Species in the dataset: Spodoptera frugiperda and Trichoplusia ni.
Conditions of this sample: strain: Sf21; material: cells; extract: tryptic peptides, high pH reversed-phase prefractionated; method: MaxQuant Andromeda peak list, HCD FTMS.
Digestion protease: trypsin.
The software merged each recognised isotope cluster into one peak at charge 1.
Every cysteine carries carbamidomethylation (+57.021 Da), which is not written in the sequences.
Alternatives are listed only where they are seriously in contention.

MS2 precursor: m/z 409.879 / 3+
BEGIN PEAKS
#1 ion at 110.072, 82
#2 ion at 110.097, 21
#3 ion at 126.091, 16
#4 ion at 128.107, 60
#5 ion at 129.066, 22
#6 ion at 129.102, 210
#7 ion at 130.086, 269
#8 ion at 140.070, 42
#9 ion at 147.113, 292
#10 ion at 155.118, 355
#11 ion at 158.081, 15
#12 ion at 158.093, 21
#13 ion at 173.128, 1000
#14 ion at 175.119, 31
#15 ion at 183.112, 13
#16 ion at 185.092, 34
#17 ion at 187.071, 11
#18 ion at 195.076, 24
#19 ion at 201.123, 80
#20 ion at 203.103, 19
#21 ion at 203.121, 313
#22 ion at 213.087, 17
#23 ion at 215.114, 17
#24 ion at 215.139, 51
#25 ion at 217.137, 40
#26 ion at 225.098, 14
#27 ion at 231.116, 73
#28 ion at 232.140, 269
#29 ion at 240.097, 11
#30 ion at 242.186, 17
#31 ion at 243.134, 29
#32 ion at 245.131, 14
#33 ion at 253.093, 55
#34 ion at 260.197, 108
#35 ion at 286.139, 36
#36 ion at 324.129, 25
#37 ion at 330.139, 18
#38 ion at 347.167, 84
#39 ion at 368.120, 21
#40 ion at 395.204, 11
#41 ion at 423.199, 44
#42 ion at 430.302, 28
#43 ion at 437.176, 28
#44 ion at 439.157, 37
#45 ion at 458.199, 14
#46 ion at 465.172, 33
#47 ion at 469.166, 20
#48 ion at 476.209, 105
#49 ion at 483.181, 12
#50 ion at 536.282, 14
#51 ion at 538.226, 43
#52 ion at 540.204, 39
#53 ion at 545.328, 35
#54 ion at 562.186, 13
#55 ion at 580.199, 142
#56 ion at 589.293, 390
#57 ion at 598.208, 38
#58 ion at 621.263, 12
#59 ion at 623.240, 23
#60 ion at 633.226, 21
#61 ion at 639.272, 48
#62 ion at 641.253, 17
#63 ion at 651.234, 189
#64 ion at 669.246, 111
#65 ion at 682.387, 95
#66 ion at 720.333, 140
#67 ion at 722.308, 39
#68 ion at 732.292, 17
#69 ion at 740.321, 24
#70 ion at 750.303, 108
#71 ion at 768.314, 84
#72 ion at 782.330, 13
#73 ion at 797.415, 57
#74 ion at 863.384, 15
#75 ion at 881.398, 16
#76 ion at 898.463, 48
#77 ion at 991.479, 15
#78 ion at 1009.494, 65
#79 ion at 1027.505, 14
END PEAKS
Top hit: SLETDHDAVIK (0.99)
Intensity explained: 43%
Bond coverage: 8 of 10
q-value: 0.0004
Neutral mass: 1226.615 Da
Annotated peaks: 110.072 -> imm(H), 129.102 -> y1-H2O, 130.086 -> y1-NH3, 147.113 -> y1, 173.128 -> a2, 183.112 -> b2-H2O, 201.123 -> b2, 242.186 -> y2-H2O, 260.197 -> y2, 286.139 -> internal-DAV, 324.129 -> internal-HDA, 368.120 -> internal-DHD, 423.199 -> internal-HDAV, 430.302 -> y4, 439.157 -> internal-DHDA, 469.166 -> internal-TDHD, 483.181 -> internal-ETDH, 545.328 -> y5, 682.387 -> y6, 797.415 -> y7, 898.463 -> y8, 1009.494 -> y9-H2O, 1027.505 -> y9